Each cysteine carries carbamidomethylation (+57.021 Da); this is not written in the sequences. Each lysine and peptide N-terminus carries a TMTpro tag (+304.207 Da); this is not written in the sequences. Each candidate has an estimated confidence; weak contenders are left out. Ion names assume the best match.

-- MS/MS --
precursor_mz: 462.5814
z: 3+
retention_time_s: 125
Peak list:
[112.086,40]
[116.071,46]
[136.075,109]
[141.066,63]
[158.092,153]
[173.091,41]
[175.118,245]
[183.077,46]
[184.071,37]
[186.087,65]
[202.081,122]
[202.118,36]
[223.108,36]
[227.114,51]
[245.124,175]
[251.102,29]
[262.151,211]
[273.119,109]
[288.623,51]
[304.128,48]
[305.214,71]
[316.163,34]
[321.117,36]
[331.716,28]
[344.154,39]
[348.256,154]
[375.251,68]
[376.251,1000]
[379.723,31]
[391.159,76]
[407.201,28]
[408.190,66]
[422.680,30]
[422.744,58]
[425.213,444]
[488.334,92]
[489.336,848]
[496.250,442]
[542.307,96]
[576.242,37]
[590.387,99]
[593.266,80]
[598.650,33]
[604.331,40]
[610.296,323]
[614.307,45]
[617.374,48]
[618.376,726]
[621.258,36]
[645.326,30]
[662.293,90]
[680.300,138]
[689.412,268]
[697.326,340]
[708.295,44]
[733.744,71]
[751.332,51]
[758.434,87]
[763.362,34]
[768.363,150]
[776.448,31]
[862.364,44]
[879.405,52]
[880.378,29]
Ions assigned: [(175.118, "y1"), (262.151, "y2"), (425.213, "y3"), (496.250, "y4"), (610.296, "y5"), (697.326, "y6"), (768.363, "y7"), (376.251, "b1"), (489.336, "b2"), (618.376, "b3"), (689.412, "b4"), (776.448, "b5"), (158.092, "y1-NH3"), (245.124, "y2-NH3"), (407.201, "y3-H2O"), (408.190, "y3-NH3"), (593.266, "y5-NH3"), (680.300, "y6-NH3"), (751.332, "y7-NH3"), (880.378, "y8-NH3"), (758.434, "b5-H2O"), (348.256, "a1"), (590.387, "a3"), (184.071, "int. SN-H2O"), (186.087, "int. NA"), (202.081, "int. SN"), (223.108, "int. YS-CO"), (251.102, "int. YS"), (273.119, "int. ASN"), (344.154, "int. ASNA"), (112.086, "Imm-R-NH3"), (136.075, "Imm-Y"), (305.214, "whole tag")]
Best match: AIEASNAYSR [almost certain]
Mods: only the fixed ones; Elemental formula: C53[13C]7H97N15[15N]2O20; Monoisotopic mass: 1384.7271 Da; Share of listed intensity explained: 81%; From protein: Laminin subunit alpha-5 (LAMA5, O15230); Position in protein: 2518-2527

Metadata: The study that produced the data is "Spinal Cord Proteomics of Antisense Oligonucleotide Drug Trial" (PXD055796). The sample derives from Homo sapiens. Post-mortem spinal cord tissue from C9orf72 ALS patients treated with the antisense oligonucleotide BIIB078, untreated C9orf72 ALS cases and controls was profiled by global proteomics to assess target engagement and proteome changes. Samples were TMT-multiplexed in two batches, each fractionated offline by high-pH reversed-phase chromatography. Sample details: run type: fraction series; material: spinal cord tissue; extract: high-pH reversed-phase peptide fraction; fraction: 60. Protein digestion was performed with trypsin. For these measurements the instrument was Orbitrap Astral and fragmentation was done by HCD.